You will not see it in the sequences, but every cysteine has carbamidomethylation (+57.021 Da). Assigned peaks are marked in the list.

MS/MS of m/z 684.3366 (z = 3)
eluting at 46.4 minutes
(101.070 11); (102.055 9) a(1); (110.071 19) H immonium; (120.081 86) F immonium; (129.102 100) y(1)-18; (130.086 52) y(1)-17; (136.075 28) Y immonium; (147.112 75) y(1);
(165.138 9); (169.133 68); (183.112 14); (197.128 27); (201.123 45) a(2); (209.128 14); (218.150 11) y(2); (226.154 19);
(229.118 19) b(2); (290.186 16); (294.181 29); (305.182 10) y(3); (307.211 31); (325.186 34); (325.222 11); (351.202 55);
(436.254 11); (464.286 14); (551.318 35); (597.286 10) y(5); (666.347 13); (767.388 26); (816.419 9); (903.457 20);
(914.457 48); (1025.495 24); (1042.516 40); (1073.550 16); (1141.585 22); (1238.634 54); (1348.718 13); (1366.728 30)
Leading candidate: EVIFHDKEDELVEYSAK
Estimated confidence: high
Error: -0.7 ppm; Bond coverage: 5 of 16; Protein: Isoleucine--tRNA ligase (ileS, A0AA87NP28); Location: 913-929; Neutral mass: 2049.988 Da
Likely interfering peptide: KPVQFTDSIGFK/2 at m/z 683.87, with 226.154 [b(2)] | 294.181 [y(2)] | 325.222 [b(3)] | 351.202 [y(3)] | 464.286 [y(4)] | 551.318 [y(5)] | 666.347 [y(6)] | 767.388 [y(7)] | 816.419 [b(7)] | 903.457 [b(8)] | 914.457 [y(8)] | 1042.516 [y(9)] | 1141.585 [y(10)] | 1238.634 [y(11)]

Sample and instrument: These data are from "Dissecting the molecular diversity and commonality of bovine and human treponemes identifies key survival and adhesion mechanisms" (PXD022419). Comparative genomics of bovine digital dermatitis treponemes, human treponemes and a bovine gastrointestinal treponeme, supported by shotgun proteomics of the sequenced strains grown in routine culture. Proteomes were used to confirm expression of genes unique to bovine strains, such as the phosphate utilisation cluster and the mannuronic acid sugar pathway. Recorded for this sample: material: cell pellet. Protein digestion was performed with trypsin. For these measurements the instrument was Q Exactive.